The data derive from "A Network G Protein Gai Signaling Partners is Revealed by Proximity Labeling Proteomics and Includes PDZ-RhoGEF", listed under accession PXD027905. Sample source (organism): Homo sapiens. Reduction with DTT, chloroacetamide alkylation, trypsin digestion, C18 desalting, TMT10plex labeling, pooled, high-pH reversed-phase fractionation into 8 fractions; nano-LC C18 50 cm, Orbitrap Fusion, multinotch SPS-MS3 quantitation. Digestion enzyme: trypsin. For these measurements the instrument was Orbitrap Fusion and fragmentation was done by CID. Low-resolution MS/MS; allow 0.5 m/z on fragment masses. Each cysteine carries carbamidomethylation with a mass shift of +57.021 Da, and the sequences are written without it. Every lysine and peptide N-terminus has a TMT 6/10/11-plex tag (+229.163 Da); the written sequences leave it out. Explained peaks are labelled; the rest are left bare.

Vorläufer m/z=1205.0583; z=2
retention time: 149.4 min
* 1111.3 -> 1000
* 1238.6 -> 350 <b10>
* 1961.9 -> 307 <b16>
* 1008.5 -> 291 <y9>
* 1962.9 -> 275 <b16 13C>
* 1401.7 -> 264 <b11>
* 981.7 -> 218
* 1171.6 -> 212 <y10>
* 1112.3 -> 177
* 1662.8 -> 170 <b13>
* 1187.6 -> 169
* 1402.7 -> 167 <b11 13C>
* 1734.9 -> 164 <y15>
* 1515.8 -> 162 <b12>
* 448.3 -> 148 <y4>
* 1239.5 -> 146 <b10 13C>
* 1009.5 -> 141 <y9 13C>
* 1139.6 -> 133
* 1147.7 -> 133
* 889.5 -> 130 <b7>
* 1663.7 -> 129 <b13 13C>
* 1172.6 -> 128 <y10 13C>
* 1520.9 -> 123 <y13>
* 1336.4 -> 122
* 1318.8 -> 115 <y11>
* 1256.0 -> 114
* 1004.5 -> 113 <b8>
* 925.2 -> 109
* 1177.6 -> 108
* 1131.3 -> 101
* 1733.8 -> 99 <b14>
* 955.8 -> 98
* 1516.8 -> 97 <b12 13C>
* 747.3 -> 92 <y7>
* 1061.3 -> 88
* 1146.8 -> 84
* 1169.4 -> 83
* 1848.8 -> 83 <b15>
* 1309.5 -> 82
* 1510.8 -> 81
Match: ETASGDVDSFYNFADIQMGI (99%)
PTMs: only the fixed ones; Formula: C103[13C]4H158N23[15N]O37S; Calculated mass: 2408.1045 Da; Precursor mass error: -1.0 ppm; Explained intensity: 57%; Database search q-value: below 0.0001; Protein: Protein XRP2 (RP2, O75695)